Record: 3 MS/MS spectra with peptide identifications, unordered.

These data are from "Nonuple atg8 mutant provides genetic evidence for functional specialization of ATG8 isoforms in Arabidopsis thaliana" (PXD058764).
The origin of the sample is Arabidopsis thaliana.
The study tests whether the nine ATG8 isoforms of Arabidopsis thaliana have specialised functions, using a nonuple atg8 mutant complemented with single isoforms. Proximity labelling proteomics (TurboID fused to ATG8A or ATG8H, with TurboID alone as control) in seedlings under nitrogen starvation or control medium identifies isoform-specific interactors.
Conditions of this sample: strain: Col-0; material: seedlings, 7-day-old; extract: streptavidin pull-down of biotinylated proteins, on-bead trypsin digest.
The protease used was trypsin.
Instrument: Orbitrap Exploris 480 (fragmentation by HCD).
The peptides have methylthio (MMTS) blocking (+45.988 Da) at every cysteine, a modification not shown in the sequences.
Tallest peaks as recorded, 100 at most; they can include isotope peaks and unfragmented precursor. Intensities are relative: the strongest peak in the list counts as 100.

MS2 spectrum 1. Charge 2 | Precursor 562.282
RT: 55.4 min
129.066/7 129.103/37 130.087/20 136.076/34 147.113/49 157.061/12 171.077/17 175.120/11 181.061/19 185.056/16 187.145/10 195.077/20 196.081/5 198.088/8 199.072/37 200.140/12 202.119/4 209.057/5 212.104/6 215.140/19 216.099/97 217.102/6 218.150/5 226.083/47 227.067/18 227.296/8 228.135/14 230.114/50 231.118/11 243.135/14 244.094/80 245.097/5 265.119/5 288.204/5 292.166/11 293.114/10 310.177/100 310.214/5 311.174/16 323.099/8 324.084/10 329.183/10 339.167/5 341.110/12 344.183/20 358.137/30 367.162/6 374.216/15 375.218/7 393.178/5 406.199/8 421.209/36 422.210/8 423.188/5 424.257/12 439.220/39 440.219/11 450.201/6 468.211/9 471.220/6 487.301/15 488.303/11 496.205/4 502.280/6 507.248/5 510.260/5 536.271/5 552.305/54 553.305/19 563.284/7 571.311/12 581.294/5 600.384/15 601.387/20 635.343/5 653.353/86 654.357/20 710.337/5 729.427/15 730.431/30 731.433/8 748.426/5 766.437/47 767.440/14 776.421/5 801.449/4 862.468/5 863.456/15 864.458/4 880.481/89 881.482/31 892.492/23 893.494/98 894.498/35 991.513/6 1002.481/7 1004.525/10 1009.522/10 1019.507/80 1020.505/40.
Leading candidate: NENLTLEYK [90%]
Interpreted peaks:
  147.113 y1
  310.177 y2
  439.220 y3
  552.305 y4
  653.353 y5
  766.437 y6
  880.481 y7
  1009.522 y8
  244.094 b2
  358.137 b3
  471.220 b4
  129.103 y1-H2O
  130.087 y1-NH3
  292.166 y2-H2O
  421.209 y3-H2O
  635.343 y5-H2O
  748.426 y6-H2O
  862.468 y7-H2O
  863.456 y7-NH3
  991.513 y8-H2O
  226.083 b2-H2O
  227.067 b2-NH3
  341.110 b3-NH3
  216.099 a2
  187.145 LT-CO internal
  200.140 NL-CO internal
  215.140 LT internal
  228.135 NL internal
  243.135 LE internal
  265.119 EY-CO internal
  293.114 EY internal
  311.174 NLT-H2O internal
  329.183 NLT internal
  344.183 TLE internal
  406.199 LEY internal
  507.248 TLEY internal
  136.076 imm Y
  217.102 a2 iso1
  245.097 b2 iso1
  422.210 y3-H2O iso1
  553.305 y4 iso1
  654.357 y5 iso1
  767.440 y6 iso1
  864.458 y7-NH3 iso1
  881.482 y7 iso1

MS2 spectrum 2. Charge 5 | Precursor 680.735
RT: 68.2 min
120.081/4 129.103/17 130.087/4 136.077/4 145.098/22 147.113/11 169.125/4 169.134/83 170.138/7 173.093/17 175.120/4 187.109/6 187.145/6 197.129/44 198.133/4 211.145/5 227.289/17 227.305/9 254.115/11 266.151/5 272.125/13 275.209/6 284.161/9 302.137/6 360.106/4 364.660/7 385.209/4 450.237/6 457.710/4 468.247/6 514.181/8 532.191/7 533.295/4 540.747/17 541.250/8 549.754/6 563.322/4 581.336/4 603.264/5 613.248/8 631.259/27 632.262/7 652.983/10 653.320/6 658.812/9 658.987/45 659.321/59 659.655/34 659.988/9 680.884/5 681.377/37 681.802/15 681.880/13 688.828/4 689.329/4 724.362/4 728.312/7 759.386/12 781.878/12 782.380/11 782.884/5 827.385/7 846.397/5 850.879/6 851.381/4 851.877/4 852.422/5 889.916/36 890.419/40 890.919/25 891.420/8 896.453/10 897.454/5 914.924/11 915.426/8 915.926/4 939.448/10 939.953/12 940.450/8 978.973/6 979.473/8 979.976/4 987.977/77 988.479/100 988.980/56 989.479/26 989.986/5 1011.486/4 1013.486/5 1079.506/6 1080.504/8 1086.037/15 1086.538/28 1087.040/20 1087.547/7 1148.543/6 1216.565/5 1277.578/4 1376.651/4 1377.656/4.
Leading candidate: TAEDDVPVSTTIPVPVSESVVEHDHPEEEKK [99%]
Protein: Dehydrin COR47 (COR47, P31168)
Location: 154-184
Interpreted peaks:
  147.113 y1
  275.209 y2
  533.295 y4
  759.386 y6
  896.453 y7
  1011.486 y8
  1148.543 y9
  1277.578 y10
  1376.651 y11
  688.828 y11^2
  781.878 y13^2
  846.397 y14^2
  889.916 y15^2
  939.448 y16^2
  987.977 y17^2
  658.987 y17^3
  1086.037 y19^2
  724.362 y19^3
  173.093 b2
  302.137 b3
  532.191 b5
  631.259 b6
  728.312 b7
  827.385 b8
  129.103 y1-H2O
  130.087 y1-NH3
  978.973 y17-H2O^2
  979.473 y17-NH3^2
  514.181 b5-H2O
  613.248 b6-H2O
  145.098 a2
  603.264 a6
  169.134 VP-CO internal
  187.109 VS internal
  197.129 VP internal
  211.145 IP internal
  266.151 PVS-H2O internal
  284.161 PVS internal
  360.106 EDD internal
  385.209 PVST internal
  170.138 VP-CO internal iso1
  198.133 VP internal iso1
  632.262 b6 iso1
  659.321 y17^3 iso1
  659.655 y17^3 iso2
  659.988 y17^3 iso3
  689.329 y11^2 iso1
  782.380 y13^2 iso1
  782.884 y13^2 iso2
  890.419 y15^2 iso1
  890.919 y15^2 iso2
  891.420 y15^2 iso3
  897.454 y7 iso1
  939.953 y16^2 iso1
  940.450 y16^2 iso2
  979.976 y17-NH3^2 iso1
  988.479 y17^2 iso1
  988.980 y17^2 iso2
  989.479 y17^2 iso3
  1086.538 y19^2 iso1
  1087.040 y19^2 iso2
  1087.547 y19^2 iso3
  1377.656 y11 iso1

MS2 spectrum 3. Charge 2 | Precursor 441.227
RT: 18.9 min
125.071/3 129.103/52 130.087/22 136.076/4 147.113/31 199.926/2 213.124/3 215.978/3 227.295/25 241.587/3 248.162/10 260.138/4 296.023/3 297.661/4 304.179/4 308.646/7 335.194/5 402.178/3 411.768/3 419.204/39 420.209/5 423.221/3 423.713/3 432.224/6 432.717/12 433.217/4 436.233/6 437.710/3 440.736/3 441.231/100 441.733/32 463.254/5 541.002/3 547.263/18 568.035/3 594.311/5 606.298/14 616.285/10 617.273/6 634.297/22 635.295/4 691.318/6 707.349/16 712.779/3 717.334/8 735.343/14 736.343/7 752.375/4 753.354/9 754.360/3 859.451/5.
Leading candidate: RFDQSTK [99%]
Interpreted peaks:
  147.113 y1
  248.162 y2
  335.194 y3
  463.254 y4
  304.179 b2
  419.204 b3
  547.263 b4
  634.297 b5
  735.343 b6
  129.103 y1-H2O
  130.087 y1-NH3
  402.178 b3-NH3
  616.285 b5-H2O
  617.273 b5-NH3
  308.646 b5-H2O^2
  717.334 b6-H2O
  606.298 a5
  707.349 a6
  432.224 precursor-H2O^2
  432.717 precursor-NH3^2
  441.231 precursor^2
  420.209 b3 iso1
  433.217 precursor-NH3^2 iso1
  441.733 precursor^2 iso1
  635.295 b5 iso1
  736.343 b6 iso1